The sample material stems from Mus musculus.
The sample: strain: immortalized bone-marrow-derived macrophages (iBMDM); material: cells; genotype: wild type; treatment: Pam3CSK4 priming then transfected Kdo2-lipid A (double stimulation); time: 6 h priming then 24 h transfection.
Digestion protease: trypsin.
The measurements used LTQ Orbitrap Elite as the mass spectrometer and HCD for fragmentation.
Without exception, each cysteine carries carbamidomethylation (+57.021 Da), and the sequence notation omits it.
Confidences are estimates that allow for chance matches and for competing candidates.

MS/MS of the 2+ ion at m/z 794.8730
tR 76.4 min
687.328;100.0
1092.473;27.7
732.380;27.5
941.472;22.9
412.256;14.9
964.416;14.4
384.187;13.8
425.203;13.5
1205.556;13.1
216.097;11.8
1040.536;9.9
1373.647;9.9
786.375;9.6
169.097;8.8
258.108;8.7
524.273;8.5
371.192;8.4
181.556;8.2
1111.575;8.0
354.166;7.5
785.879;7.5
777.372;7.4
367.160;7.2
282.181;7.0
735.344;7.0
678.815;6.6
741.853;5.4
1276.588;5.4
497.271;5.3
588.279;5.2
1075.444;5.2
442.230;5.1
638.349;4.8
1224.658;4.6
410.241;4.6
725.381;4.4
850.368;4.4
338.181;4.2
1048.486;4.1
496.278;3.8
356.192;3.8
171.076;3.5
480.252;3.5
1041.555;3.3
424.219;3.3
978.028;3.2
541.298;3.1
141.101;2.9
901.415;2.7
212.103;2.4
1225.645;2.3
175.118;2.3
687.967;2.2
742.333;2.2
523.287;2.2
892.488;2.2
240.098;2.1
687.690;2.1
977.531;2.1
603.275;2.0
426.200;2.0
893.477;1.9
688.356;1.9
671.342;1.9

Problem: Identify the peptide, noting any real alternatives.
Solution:
1. TNPAIQNDFSYYR (prob. 99%)

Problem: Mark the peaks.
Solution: 175.12 y1; 338.18 y2; 588.28 y4; 735.34 y5; 850.37 y6; 964.42 y7; 1092.47 y8; 1205.56 y9; 1276.59 y10; 1373.65 y11; 687.33 y11++; 216.10 b2; 384.19 b4; 497.27 b5; 1075.44 y8-NH3; 678.82 y11-NH3++; 367.16 b4-NH3; 356.19 a4; 141.10 int PA-CO; 169.10 int PA; 212.10 int NP; 282.18 int PAI; 410.24 int PAIQ

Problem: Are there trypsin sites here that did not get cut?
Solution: None present.

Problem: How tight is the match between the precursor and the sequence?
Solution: Theoretical m/z = 794.8732, thus error = -0.2 ppm.